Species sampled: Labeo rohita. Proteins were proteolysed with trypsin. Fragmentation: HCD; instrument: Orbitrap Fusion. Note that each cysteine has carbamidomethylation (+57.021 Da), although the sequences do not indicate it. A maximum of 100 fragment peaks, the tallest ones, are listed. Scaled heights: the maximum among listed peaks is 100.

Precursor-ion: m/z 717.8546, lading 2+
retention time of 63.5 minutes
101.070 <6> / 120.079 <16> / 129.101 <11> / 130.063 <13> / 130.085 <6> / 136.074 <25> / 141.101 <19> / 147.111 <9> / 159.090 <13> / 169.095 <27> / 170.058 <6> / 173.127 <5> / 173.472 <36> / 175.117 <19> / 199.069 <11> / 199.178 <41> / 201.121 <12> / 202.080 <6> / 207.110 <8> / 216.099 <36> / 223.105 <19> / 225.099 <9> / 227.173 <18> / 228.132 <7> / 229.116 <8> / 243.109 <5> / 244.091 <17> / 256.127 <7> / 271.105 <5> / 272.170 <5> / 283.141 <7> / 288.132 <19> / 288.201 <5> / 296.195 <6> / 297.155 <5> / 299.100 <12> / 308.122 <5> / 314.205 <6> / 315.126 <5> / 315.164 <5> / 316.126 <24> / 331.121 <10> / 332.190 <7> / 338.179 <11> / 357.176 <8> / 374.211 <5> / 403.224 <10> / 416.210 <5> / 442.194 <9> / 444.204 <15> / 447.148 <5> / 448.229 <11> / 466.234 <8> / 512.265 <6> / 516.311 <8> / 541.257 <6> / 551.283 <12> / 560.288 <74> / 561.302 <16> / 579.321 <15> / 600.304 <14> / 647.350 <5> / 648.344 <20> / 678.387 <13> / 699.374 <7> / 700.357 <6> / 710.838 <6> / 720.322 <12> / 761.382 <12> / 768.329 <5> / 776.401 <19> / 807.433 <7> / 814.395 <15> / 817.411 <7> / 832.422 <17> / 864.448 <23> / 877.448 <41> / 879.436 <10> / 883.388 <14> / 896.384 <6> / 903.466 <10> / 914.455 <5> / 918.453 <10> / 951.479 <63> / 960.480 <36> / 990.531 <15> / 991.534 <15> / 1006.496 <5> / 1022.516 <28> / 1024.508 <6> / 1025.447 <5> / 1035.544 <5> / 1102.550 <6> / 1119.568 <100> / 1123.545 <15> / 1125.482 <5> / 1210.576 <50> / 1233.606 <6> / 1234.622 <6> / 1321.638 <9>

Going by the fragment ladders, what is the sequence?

The precursor ion at m/z 717.8546 carries charge 2+, so its neutral mass is 1433.695 Da.

y ladder, read from the C-terminal end, beginning with water plus a proton (19.018):
y1 175.117: +156.099 = R
y2 338.179: +163.062 = Y
y3 466.234: +128.055 = Q
y4 579.321: +113.087 = L/I
y5 678.387: +99.066 = V
y6 807.433: +129.046 = E
y7 864.448: +57.015 = G
y8 951.479: +87.031 = S
y9 1022.516: +71.037 = A
y10 1119.568: +97.052 = P
Step from the last y ion to MH+: 315.13 = a gap, perhaps E + W

What the steps support is [315.13 Da]PASGEVLQYR; they leave the rest open. L is written for L/I.

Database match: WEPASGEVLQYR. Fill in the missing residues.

315.13: WE, 315.122 by calculation
The whole peptide comes to 1433.694 Da, against 1433.695 measured.

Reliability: near certain
Ions assigned:
175.117 y1
338.179 y2
466.234 y3
579.321 y4
678.387 y5
807.433 y6
864.448 y7
951.479 y8
1022.516 y9
1119.568 y10
560.288 y10++
316.126 b2
1102.550 y10-NH3
551.283 y10-H2O++
288.132 a2
256.127 PAS internal
541.257 PASGEV internal
101.070 imm Q
136.074 imm Y
159.090 imm W
Likely interfering peptide: ISNELTQSICLR (2+, m/z 717.37): b2 201.121, y2 288.201, b3 315.164, b4 444.204, y3 448.229, y5 648.344, y6 776.401, y7 877.448, y8 990.531, y10 1233.606